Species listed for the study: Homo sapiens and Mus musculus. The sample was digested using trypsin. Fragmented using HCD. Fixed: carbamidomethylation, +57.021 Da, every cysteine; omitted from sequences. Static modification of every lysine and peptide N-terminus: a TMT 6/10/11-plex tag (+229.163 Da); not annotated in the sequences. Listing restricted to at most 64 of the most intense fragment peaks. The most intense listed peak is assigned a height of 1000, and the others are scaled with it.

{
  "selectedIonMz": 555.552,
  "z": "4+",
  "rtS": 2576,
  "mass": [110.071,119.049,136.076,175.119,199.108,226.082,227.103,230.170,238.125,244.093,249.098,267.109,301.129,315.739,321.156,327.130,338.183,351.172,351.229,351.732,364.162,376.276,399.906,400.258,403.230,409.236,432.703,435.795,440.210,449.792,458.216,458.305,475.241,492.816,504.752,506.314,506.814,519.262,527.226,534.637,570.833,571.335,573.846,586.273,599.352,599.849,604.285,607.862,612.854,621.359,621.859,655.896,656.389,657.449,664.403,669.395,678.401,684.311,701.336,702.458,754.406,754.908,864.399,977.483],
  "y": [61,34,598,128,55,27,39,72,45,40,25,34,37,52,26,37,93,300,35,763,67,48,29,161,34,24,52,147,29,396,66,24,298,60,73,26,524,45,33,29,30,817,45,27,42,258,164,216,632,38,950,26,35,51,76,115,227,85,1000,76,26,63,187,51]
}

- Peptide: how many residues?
  14 residues in total.

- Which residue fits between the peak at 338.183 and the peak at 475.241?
  It works out to 137.058, which fits histidine (H) (residue mass 137.059).

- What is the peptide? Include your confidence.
  KDPVNETLYPEHYR (high)

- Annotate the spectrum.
  * 110.071 = imm. H
* 136.076 = imm. Y
* 175.119 = y1
* 199.108 = PE-CO internal
* 226.082 = NE-H2O internal
* 227.103 = PE internal
* 230.170 = cleaved tag
* 238.125 = y3++
* 244.093 = NE internal
* 249.098 = EH-H2O internal
* 267.109 = EH internal
* 301.129 = HY internal
* 321.156 = y2-NH3
* 338.183 = y2
* 351.172 = y5++
* 351.732 = b2++
* 364.162 = PEH internal
* 400.258 = b3++
* 432.703 = y6++
* 449.792 = b4++
* 458.216 = y3-NH3
* 475.241 = y3
* 506.814 = b5++
* 527.226 = YPEH internal
* 571.335 = b6++
* 586.273 = y4-H2O
* 604.285 = y4
* 612.854 = b7-H2O++
* 621.859 = b7++
* 669.395 = b8-H2O++
* 678.401 = b8++
* 684.311 = y5-NH3
* 701.336 = y5
* 702.458 = b2
* 864.399 = y6
* 977.483 = y7

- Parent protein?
  DNA (cytosine-5)-methyltransferase 1 (Dnmt1, P13864, Mus musculus), residues 965 to 978.

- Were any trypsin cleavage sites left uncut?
  1 left uncut: after K1.